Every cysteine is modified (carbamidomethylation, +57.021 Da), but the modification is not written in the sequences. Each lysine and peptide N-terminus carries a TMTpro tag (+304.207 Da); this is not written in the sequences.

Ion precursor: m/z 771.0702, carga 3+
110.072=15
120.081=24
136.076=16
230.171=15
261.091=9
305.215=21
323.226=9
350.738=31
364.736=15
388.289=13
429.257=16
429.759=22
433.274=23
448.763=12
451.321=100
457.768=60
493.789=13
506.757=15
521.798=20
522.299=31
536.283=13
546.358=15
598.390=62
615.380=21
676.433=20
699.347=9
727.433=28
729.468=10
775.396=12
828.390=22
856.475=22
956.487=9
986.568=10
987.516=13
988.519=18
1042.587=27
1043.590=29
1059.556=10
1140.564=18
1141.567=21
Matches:
1) QLS[Phospho]LEGAGLAMEEFK (almost certain, 99%)
Elemental formula: C87[13C]14H166N19[15N]4O33PS
Theoretical neutral mass: 2310.1828 Da
Share of listed intensity explained: 50%
Bond coverage: 8 of 14
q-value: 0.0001
Taxon: Mus musculus
Peak assignments: {"120.08": "imm. F", "261.09": "int ME", "305.22": "tag ion", "433.27": "b(1)", "451.32": "y(1)", "546.36": "b(2)", "598.39": "y(2)", "615.38": "b(3)-98", "727.43": "y(3)", "856.48": "y(4)", "987.52": "y(5)", "1042.59": "b(8)-98", "1043.59": "b(8)-98 13C", "1140.56": "b(8)", "1141.57": "b(8) 13C"}

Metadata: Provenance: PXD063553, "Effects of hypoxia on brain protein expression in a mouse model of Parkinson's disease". The analysed material came from Mus musculus. Experimental condition: strain: C57BL/6J; material: substantia nigra; extract: phosphopeptide enrichment (Fe-NTA); method: TMTpro multiplex, Orbitrap LC-MS/MS; mixed conditions: alpha-synuclein monomer or preformed fibril injection, normoxia (21% oxygen) or hypoxia (11% oxygen). Peptides were produced with trypsin as the protease. Fragmentation used: HCD.